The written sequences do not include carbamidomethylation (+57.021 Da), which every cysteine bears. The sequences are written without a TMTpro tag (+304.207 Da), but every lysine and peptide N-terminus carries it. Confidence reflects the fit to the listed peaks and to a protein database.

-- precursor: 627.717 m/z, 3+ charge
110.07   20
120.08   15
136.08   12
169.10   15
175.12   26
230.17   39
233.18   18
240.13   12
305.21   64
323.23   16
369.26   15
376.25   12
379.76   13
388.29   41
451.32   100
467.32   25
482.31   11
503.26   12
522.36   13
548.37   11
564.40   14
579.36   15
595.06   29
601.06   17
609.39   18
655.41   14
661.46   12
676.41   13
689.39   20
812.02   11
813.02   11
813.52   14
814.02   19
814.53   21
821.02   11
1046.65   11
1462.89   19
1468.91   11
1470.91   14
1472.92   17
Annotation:
tag ion 305.21
b(1)++ 369.26
y(1) 451.32
b(3)-H3PO4++ 467.32
y(2) 522.36
prec-H3PO4+++ 595.06
y(3) 609.39
y(7)-H3PO4 1046.65
Candidate peptides:
  KLT(ph)LQSAK - 99%
Monoisotopic mass: 1880.1318 Da
Bonds covered: 4 of 7
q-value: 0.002
Protein match: Merlin (NF2, P35240)
Taxon: Homo sapiens
Neutral mass: 1880.129 Da
Order not fixed by the main ion series: L2-Q5

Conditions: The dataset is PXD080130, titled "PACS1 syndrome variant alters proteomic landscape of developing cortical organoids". The sample derives from Homo sapiens. Sample conditions: material: cortical organoids. Proteins were cut into peptides with trypsin. Precursors were fragmented using HCD; instrument: Orbitrap Fusion Lumos.